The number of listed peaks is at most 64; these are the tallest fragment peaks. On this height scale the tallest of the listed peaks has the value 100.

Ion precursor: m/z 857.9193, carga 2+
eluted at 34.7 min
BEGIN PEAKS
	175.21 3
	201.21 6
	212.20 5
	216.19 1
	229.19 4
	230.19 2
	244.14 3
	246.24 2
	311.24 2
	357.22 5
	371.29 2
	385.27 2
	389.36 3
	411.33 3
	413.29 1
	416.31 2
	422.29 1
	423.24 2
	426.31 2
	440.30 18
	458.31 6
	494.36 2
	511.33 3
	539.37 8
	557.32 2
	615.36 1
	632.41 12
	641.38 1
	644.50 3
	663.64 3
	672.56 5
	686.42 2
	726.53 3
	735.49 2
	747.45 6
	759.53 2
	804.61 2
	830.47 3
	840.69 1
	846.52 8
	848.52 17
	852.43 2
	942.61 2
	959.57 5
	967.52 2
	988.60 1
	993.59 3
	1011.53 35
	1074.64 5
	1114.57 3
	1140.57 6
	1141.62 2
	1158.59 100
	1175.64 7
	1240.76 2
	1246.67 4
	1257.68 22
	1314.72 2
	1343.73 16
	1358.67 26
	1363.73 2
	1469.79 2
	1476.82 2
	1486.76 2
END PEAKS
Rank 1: DLQTVFYTDNETIR
Conf.: 0.99
Modifications: none; Formula: C75H115N19O27; Precursor error: +1.8 ppm; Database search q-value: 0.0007
Assigned peaks: y1 = 175.21 | a2 = 201.21 | b2-NH3 = 212.20 | b2 = 229.19 | b3 = 357.22 | y3 = 389.36 | b4-H2O = 440.30 | b4 = 458.31 | b5-H2O = 539.37 | y5 = 632.41 | b6-H2O = 686.42 | y6 = 747.45 | y7-H2O = 830.47 | y7 = 848.52 | y8-H2O = 993.59 | y8 = 1011.53 | y9-H2O = 1140.57 | y9 = 1158.59 | y10 = 1257.68 | y11 = 1358.67 | y12-NH3 = 1469.79 | y12 = 1486.76

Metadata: Experimental condition: run type: fraction series; organism: Candidatus Nanohaloarchaeum antarcticus with Halorubrum lacusprofundi (enrichment co-culture); material: cells (whole cell protein extract); extract: SDS-PAGE gel slice, in-gel trypsin digest; fraction: gel slice below 52 kDa. Digestion was done with trypsin. MS instrument: Orbitrap Fusion Lumos. Fragment tolerance: 0.5 m/z.